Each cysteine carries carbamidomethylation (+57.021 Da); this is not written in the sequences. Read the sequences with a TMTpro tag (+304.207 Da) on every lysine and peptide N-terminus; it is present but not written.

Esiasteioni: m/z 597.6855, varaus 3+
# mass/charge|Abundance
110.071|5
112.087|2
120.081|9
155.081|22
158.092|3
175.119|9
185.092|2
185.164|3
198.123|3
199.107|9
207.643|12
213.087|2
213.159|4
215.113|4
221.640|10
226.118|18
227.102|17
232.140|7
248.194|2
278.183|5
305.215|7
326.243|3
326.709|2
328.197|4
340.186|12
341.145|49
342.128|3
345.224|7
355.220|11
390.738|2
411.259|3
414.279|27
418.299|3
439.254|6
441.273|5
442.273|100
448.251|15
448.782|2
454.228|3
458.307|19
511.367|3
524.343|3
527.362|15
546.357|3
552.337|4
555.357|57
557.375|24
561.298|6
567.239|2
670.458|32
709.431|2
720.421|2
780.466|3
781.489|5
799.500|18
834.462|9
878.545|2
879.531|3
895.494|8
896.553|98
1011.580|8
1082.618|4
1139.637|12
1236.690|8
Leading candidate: HLPGADPELVLLGR (0.99)
Mods: only the fixed ones
Calculated monoisotopic mass: 1790.0375 Da
Error: -1.6 ppm
Share of listed intensity explained: 92%
Bond coverage: 13 of 13
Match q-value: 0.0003
Species: Homo sapiens
Precursor neutral mass: 1790.035 Da
Stretches of unproven order: none
Assigned peaks:
  175.119 y1
  232.140 y2
  345.224 y3
  458.307 y4
  557.375 y5
  670.458 y6
  799.500 y7
  896.553 y8
  448.782 y8^2+
  1011.580 y9
  1082.618 y10
  1139.637 y11
  1236.690 y12
  442.273 b1
  221.640 b1^2+
  555.357 b2
  278.183 b2^2+
  326.709 b3^2+
  709.431 b4
  355.220 b4^2+
  780.466 b5
  390.738 b5^2+
  895.494 b6
  448.251 b6^2+
  561.298 b8^2+
  158.092 y1-NH3
  215.113 y2-NH3
  328.197 y3-NH3
  781.489 y7-H2O
  878.545 y8-H2O
  879.531 y8-NH3
  414.279 a1
  527.362 a2
  155.081 internal PG
  185.092 internal DP-CO
  185.164 internal LV-CO
  199.107 internal PE-CO
  213.087 internal DP
  213.159 internal LV
  226.118 internal PGA
  227.102 internal PE
  326.243 internal LVL
  340.186 internal PEL
  341.145 internal PGAD
  342.128 internal DPE
  439.254 internal PELV
  552.337 internal PELVL
  567.239 internal PGADPE
  110.071 imm H
  112.087 imm R-NH3
  305.215 tag ion

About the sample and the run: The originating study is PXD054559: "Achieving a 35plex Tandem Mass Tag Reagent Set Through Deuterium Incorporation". Taxon: Homo sapiens. Experimental condition: material: cells. Protease: trypsin. Tandem mass spectra were obtained by HCD.